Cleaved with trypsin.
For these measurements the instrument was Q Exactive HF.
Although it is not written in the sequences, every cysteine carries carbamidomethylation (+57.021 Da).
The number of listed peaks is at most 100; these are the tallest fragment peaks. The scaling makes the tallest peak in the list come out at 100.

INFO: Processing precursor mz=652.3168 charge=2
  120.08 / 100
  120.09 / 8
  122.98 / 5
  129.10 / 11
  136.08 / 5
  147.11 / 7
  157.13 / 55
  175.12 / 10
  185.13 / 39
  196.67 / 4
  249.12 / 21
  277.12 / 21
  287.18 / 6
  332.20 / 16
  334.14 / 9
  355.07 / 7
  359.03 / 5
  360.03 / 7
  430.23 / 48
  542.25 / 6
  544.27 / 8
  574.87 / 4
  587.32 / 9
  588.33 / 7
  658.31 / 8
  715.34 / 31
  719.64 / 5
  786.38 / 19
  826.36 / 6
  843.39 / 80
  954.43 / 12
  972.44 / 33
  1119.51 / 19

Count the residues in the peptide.
13 residues.

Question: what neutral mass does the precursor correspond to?
1302.619 Da; that is (m/z − 1.00728) times 2.

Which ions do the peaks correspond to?
120.08 -> immonium F; 129.10 -> y1-18; 147.11 -> y1; 157.13 -> a2; 185.13 -> b2; 249.12 -> internal FE-28; 277.12 -> internal FE; 332.20 -> b3; 334.14 -> internal FEG; 430.23 -> y4; 544.27 -> y5; 658.31 -> y6; 715.34 -> y7; 786.38 -> y8; 826.36 -> y9-17; 843.39 -> y9; 954.43 -> b10-17; 972.44 -> y10; 1119.51 -> y11

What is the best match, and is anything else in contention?
1) ALFEGAGNNPGEK - 99%

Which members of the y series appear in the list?
y1, y4, y5, y6, y7, y8, y9, y10 and y11.

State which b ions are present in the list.
b2 and b3.